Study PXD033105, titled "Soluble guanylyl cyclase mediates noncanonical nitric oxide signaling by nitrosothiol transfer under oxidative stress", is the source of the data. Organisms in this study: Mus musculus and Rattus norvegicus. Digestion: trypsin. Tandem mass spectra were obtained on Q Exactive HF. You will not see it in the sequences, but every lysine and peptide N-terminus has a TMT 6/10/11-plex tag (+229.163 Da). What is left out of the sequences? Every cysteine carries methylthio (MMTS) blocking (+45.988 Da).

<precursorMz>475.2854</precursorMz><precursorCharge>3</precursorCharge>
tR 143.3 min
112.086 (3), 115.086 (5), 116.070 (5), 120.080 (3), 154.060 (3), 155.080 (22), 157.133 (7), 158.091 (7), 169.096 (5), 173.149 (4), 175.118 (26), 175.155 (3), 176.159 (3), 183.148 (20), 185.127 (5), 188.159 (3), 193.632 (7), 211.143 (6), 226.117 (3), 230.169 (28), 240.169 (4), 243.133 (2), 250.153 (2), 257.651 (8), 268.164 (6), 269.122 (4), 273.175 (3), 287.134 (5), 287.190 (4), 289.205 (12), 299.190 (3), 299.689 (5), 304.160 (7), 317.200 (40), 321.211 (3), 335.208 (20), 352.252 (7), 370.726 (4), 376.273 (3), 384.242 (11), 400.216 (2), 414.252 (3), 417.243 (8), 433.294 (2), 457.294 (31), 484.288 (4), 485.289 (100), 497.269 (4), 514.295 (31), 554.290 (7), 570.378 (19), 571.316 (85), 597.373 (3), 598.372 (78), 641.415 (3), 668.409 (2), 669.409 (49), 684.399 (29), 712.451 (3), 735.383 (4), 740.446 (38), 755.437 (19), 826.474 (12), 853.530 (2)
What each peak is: 175.12: y1 +R, 304.16: y2 +E, 417.24: y3 +I, 514.30: y4 +P, 257.65: y4 2+, 571.32: y5 +G, 684.40: y6 +L, 755.44: y7 +A, 826.47: y8 +A, 317.20: b1 +S, 414.25: b2 +P, 485.29: b3 +A, 598.37: b4 +I, 669.41: b5 +A, 740.45: b6 +A, 853.53: b7 +L, 158.09: y1-NH3, 287.13: y2-NH3, 400.22: y3-NH3, 497.27: y4-NH3, 554.29: y5-NH3, 289.21: a1, 457.29: a3, 570.38: a4, 641.42: a5, 712.45: a6, 155.08: int. GP, 157.13: int. AI-CO, 169.10: int. PA, 183.15: int. PI-CO, 185.13: int. AI, 211.14: int. PI, 243.13: int. IE, 268.16: int. LGP, 112.09: imm. R-NH3, 230.17: intact tag
Proposed sequence: SPAIAALGPIER
Confidence: 0.99
Modified residues: only the fixed ones | Theoretical neutral mass: 1422.8398 Da | Precursor mass error: -3.8 ppm | Cleavages seen: 11 of 11 | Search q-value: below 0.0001